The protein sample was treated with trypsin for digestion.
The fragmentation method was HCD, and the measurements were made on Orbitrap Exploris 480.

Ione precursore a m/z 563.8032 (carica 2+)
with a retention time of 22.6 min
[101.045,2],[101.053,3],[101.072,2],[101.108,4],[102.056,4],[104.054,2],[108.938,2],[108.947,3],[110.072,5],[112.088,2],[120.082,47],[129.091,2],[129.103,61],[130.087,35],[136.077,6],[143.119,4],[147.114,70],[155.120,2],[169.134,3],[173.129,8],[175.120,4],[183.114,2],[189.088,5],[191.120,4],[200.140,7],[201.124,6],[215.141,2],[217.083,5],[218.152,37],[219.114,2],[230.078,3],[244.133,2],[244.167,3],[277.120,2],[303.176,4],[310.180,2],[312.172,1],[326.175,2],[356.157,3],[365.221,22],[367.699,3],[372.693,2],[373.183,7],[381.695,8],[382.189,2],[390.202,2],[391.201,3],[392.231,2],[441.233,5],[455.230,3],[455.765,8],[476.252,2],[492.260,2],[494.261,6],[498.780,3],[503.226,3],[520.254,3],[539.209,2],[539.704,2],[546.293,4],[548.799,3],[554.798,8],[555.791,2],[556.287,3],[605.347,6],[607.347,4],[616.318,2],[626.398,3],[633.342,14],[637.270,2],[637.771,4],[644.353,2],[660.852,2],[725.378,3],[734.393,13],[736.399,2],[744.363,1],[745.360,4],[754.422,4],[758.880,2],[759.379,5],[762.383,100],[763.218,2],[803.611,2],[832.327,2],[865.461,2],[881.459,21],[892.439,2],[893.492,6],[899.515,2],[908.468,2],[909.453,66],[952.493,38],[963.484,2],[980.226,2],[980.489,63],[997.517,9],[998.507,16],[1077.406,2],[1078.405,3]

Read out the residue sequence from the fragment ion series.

Since the precursor at m/z 563.8032 has charge 2+, its neutral mass is 1125.592 Da.

With water plus a proton (19.018) as the starting point, the y ladder from the C-terminus reads:
y1 147.114: +128.096 = K
y2 218.152: +71.038 = A
y3 365.221: +147.069 = F
y4 494.261: +129.040 = E
y5 607.347: +113.086 = L/I
y6 754.422: +147.075 = F
Delta (MH+ - last y): 372.18 = possibly W + W

b series from the N-terminal end, starting value H+ (1.007):
b2 217.083: +216.076 = a gap consistent with C + L/I, or D + T, or E + S
b3 373.183: +156.100 = R
b4 520.254: +147.071 = F
b5 633.342: +113.088 = L/I
b6 762.383: +129.041 = E
b7 909.453: +147.070 = F
b8 980.489: +71.036 = A
Remainder from the last b ion to MH+ minus water: 128.10 = K

These steps get as far as [gap 216.076]RFLEFAK, leaving the gaps open. I and L are not distinguished.

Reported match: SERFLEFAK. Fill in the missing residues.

- SE: calculated 216.075, observed 216.076
Total: 1125.582 Da calculated, 1125.592 Da from the precursor.

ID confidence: 0.99
Fragment matches:
mz,ion
762.383,b6
147.114,y1
909.453,b7
980.489,b8
129.103,y1-H2O
120.082,imm. F
952.493,a8
218.152,y2
130.087,y1-NH3
365.221,y3
881.459,a7
633.342,b5
455.765,y7²⁺
554.798,parent-H2O²⁺
381.695,b6²⁺
200.140,y2-H2O
373.183,b3
893.492,y7-NH3
494.261,y4
605.347,a5
201.124,y2-NH3
189.088,a2
217.083,b2
754.422,y6
745.360,b6-NH3
101.108,imm. K
102.056,imm. E
191.120,internal FA-CO
607.347,y5
520.254,b4
503.226,b4-NH3
455.230,b7²⁺
356.157,b3-NH3
277.120,internal EF
219.114,internal FA
476.252,y4-H2O
372.693,b6-H2O²⁺
390.202,internal FLE
616.318,b5-NH3
492.260,a4
112.088,imm. R-NH3